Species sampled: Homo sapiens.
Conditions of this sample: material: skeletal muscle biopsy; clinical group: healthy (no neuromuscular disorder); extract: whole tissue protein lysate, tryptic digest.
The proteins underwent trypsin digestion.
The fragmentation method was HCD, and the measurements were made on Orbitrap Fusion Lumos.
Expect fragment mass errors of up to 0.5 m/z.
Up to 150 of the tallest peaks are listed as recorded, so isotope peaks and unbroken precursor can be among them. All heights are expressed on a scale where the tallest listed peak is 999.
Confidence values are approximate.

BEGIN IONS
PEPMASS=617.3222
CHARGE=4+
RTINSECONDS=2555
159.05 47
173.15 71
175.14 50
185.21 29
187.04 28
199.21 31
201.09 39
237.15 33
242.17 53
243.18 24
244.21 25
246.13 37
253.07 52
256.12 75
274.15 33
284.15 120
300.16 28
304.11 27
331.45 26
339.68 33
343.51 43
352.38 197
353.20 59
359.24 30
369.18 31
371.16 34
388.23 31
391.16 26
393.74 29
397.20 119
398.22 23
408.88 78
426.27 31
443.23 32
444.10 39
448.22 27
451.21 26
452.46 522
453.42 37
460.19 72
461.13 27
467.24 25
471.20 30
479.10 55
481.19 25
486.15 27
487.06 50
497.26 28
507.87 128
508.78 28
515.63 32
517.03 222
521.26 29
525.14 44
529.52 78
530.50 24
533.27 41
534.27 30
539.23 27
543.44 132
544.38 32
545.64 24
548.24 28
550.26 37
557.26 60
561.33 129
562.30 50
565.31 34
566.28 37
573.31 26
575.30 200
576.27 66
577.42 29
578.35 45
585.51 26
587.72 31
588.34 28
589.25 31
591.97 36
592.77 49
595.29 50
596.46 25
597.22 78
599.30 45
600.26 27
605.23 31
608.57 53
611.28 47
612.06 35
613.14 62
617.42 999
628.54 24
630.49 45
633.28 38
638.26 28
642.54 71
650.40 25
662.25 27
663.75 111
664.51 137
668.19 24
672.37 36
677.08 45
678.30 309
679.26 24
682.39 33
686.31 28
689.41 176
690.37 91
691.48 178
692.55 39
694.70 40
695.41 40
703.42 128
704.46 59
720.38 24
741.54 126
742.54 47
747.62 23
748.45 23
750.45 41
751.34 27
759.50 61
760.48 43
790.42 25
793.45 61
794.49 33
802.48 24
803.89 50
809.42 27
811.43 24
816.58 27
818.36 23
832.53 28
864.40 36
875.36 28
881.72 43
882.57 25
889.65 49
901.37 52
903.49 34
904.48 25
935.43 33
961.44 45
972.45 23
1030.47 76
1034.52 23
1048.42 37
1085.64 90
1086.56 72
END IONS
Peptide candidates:
1. RYAGLKPGELPTC(+47.98)ESLKDTIAR (85%)
Mods: trioxidation on C13
Formula: C105H176N30O36S
Backbone bonds with an ion: 16 of 21
Protein's organism: Homo sapiens
Order not shown by the fragments: R1-A3, P7-E9, P11-T12
Matched peaks: 175.14 y1+ | 246.13 y2+ | 352.38 y6++ | 359.24 y3+ | 391.16 b3+ | 408.88 y7++ | 448.22 b4+ | 452.46 y8++ | 460.19 y4+ | 461.13 y4+ iso1 | 487.06 b9++ | 517.03 y9++ | 543.44 b10++ | 557.26 y5-H2O+ | 561.33 b5+ | 562.30 b5+ iso1 | 575.30 y5+ | 576.27 y5+ iso1 | 613.14 prec-H2O++++ | 642.54 b12++ | 689.41 b6+ | 690.37 b6+ iso1 | 691.48 y12++ | 703.42 y6+ | 704.46 y6+ iso1 | 816.58 y7+ | 889.65 y16++ | 903.49 y8+ | 972.45 b9+ | 1085.64 b10+ | 1086.56 b10+ iso1